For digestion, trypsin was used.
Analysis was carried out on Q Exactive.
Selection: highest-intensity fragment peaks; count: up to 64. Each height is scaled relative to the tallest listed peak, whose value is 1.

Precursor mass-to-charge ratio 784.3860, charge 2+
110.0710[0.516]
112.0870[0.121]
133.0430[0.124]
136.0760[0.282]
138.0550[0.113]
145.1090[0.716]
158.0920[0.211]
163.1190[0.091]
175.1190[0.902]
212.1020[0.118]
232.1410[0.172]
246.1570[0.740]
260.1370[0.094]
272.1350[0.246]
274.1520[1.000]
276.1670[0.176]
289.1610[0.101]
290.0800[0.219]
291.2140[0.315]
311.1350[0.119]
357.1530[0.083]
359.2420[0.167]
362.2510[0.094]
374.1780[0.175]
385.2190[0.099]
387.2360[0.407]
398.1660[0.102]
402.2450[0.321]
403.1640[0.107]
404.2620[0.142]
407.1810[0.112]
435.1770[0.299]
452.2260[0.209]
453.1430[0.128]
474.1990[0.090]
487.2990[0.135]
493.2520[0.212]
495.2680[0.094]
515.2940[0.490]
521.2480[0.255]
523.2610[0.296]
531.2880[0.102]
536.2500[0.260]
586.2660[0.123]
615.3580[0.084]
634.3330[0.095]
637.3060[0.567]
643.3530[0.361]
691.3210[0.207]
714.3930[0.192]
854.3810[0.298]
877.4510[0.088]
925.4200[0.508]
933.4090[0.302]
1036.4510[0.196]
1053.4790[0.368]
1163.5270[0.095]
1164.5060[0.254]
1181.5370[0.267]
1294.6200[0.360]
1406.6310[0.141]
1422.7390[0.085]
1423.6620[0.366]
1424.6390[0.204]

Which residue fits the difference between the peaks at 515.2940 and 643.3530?
The separation is 128.0590, consistent with glutamine (Q) at residue mass 128.0586.

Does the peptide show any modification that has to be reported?
Yes (an iTRAQ 4-plex tag on the N-terminus and carbamidomethylation on C7).

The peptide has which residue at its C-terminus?
Arginine, R.

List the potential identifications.
[iTRAQ4plex]-ELQQAYC[Carbamidomethyl]ELNR (0.99)

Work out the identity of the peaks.
112.0870: R-NH3 immonium
133.0430: C(cam) immonium
136.0760: Y immonium
145.1090: intact tag
158.0920: y1-NH3
175.1190: y1
246.1570: a1
272.1350: y2-NH3
274.1520: b1
289.1610: y2
290.0800: int. C[Carbamidomethyl]E
359.2420: a2
385.2190: y3-NH3
387.2360: b2
402.2450: y3
403.1640: int. C[Carbamidomethyl]EL
453.1430: int. YC[Carbamidomethyl]E
487.2990: a3
515.2940: b3
531.2880: y4
615.3580: a4
643.3530: b4
691.3210: y5
714.3930: b5
854.3810: y6
877.4510: b6
925.4200: y7
1036.4510: y8-NH3
1053.4790: y8
1163.5270: y9-H2O
1164.5060: y9-NH3
1181.5370: y9
1294.6200: y10

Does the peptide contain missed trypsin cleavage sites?
Zero missed sites.

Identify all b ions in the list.
b1, b2, b3, b4, b5 and b6.

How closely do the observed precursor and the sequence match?
Compared with the calculated m/z (784.3864), the error amounts to -0.5 ppm.